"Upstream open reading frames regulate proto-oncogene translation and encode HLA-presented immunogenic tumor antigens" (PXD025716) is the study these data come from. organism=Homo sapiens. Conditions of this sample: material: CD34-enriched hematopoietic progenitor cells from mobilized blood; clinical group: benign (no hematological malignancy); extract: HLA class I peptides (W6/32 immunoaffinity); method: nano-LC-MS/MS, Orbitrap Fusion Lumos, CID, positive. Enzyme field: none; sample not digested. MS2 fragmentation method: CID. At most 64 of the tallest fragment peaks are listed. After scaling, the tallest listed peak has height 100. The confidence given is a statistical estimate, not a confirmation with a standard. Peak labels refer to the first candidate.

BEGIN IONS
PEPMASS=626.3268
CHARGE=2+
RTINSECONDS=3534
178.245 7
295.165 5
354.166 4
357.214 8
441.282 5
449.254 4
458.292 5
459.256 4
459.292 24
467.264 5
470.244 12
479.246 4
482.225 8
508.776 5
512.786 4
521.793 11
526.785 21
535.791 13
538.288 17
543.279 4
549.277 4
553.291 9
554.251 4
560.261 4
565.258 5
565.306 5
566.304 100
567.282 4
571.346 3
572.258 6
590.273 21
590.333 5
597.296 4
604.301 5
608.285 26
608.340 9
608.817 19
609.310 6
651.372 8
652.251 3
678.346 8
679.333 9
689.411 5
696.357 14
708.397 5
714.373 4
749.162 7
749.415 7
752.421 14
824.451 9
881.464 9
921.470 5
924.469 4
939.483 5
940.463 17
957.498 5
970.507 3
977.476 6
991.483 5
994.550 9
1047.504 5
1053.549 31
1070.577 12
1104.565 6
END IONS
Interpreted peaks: y2 +LY at 295.17, y4 +KD at 538.29, y5 +L at 651.37, y6 +T at 752.42, y7 +E at 881.46, y8 +L at 994.55, b6 at 714.37, b8 +KD at 957.50, b8 2+ at 479.25, b9 +L at 1070.58, b9 2+ at 535.79, y9-H2O 2+ at 553.29, b3-NH3 at 354.17, b4-H2O at 482.23, b6-H2O at 696.36, b7-H2O at 824.45, b8-H2O at 939.48, b8-NH3 at 940.46, b8-H2O 2+ at 470.24, b9-NH3 at 1053.55, b9-H2O 2+ at 526.79, LKD internal at 357.21
Proposed sequence: QELETLKDLY 0.99
Mods: none | Elemental formula: C56H90N12O20 | Precursor mass error: -0.3 ppm | Explained intensity: 38% | Bond coverage: 7 of 9 | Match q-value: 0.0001 | Observed mass: 1250.639 Da | Residues the ladder does not order: Q1-E2, K7-D8